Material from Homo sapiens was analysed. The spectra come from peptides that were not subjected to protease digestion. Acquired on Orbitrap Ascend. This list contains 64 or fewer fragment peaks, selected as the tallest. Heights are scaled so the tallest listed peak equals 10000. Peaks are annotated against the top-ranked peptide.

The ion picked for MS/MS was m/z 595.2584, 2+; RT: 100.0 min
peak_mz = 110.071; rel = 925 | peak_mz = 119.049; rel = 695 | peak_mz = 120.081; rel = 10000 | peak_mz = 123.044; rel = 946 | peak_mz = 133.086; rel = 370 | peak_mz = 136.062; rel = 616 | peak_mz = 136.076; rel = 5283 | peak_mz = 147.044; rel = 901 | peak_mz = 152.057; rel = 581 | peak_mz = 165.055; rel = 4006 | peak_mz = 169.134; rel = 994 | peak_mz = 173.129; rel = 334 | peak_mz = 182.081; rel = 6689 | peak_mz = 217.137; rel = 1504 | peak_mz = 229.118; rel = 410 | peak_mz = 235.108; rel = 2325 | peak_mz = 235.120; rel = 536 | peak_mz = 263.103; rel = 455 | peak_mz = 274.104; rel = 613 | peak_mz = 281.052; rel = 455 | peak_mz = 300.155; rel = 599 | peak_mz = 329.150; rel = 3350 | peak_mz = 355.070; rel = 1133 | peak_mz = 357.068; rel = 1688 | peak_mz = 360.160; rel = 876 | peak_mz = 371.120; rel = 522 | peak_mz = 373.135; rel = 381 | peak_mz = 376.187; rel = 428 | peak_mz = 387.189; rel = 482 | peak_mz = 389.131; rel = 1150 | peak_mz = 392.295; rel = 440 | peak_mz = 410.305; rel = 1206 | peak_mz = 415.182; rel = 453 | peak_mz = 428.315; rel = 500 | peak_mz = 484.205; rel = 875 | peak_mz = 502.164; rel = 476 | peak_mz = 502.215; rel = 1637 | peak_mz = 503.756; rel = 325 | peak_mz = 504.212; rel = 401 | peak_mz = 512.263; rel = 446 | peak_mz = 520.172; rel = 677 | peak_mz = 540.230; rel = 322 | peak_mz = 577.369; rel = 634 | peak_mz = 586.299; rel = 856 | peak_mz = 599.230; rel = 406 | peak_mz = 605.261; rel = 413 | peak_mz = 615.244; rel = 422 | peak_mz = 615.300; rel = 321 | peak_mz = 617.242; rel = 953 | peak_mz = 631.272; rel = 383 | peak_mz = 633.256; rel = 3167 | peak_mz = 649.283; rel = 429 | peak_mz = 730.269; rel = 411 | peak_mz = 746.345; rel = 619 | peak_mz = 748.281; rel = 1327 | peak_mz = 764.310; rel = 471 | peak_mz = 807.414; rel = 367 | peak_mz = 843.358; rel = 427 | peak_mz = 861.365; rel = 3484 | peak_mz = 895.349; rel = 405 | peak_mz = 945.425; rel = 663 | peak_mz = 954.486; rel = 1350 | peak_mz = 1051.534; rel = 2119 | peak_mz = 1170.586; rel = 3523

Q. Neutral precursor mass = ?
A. That works out to 1188.502 Da: (m/z − 1.00728) × 2.

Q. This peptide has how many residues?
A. It has 10 residues.

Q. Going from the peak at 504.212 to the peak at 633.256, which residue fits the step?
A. They sit 129.044 apart, and that matches glutamate (E) (residue mass 129.043).

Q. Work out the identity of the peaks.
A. y1 +Y (182.081), y2 +F (329.150), b3 +IMD (360.160), b5 +SG (504.212), b6 +E (633.256), b7 +L (746.345), b8 +D (861.365), b6-H2O (615.244), b8-H2O (843.358), a2 (217.137), a6 (605.261), int(LD) (229.118), int(DF-CO) (235.108), int(DF) (263.103), int(SGE) (274.104), int(GEL) (300.155), int(LDF) (376.187), int(SGEL) (387.189), int(DSGE) (389.131), int(GELD) (415.182), immonium F (120.081), immonium Y (136.076)

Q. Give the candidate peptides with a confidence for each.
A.
#1 IMDSGELDFY (99%)

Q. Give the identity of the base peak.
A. The identity of the m/z 120.081 peak is immonium F: the immonium ion of phenylalanine.

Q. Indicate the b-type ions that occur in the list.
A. b3, b5, b6, b7 and b8.